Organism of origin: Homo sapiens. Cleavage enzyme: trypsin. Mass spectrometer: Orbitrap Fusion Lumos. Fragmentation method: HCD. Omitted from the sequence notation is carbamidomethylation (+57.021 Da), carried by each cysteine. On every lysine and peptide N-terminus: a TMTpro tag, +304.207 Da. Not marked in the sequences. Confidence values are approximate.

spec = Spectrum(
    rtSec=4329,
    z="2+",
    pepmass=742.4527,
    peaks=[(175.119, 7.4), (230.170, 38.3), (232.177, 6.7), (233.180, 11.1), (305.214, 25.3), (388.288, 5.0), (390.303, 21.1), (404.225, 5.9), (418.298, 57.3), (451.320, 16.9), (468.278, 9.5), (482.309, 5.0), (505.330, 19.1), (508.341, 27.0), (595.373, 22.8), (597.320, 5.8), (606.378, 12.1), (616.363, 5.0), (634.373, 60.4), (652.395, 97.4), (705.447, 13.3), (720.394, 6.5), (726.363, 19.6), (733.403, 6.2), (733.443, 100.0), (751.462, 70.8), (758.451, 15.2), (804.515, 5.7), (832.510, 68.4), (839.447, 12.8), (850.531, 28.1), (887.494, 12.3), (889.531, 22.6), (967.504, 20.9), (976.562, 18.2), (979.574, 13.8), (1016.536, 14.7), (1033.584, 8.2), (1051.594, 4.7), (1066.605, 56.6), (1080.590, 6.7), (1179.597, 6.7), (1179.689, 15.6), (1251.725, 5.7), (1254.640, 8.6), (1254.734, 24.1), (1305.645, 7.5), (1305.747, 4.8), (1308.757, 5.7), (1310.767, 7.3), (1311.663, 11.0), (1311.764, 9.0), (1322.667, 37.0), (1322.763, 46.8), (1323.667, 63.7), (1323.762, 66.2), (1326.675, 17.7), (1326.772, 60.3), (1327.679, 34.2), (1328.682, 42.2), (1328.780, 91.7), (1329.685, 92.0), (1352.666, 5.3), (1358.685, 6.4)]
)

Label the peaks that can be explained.
305.214: cleaved tag, 390.303: a1, 418.298: b1, 451.320: y1, 505.330: b2, 508.341: y2, 595.373: y3, 606.378: a3, 616.363: b3-H2O, 634.373: b3, 652.395: y4, 705.447: a4, 733.443: b4, 751.462: y5, 804.515: a5, 832.510: b5, 850.531: y6, 889.531: b6, 976.562: b7, 979.574: y7, 1033.584: b8, 1066.605: y8

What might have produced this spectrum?
1) LSEVVGSGK (firm, 99%)

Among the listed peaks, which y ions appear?
y1, y2, y3, y4, y5, y6, y7 and y8.